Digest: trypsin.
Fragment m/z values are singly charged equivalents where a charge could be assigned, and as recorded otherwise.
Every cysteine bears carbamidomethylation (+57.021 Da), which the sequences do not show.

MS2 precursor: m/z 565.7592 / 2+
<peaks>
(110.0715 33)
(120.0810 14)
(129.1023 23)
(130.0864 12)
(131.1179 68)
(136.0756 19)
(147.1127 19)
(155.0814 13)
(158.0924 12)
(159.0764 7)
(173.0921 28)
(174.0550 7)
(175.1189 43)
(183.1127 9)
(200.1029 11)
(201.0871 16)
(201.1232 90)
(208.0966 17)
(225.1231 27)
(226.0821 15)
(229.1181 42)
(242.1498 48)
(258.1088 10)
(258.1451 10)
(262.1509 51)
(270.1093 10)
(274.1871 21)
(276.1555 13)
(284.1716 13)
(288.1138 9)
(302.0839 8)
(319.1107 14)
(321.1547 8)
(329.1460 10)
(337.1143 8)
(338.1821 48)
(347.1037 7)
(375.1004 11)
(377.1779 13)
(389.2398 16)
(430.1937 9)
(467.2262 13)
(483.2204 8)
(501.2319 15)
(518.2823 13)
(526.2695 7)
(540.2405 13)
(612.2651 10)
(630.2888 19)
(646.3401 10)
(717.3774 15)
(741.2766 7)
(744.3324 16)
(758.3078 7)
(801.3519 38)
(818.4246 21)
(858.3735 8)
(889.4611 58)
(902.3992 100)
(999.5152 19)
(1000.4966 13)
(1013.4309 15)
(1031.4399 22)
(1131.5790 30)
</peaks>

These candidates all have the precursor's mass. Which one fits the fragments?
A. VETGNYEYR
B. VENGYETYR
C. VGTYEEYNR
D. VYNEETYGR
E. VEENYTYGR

A, VETGNYEYR. Series b and y, matched ions: 10 for A, 5 for B, 3 for C, 3 for D and 4 for E.

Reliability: 0.99
Fragment ions: 136.0756 (Y immonium); 158.0924 (y1-17); 175.1189 (y1); 201.1232 (a2); 229.1181 (b2); 321.1547 (y2-17); 338.1821 (y2); 467.2262 (y3); 483.2204 (b5-18); 501.2319 (b5); 630.2888 (y4); 744.3324 (y5); 801.3519 (y6); 902.3992 (y7); 1013.4309 (y8-18); 1031.4399 (y8)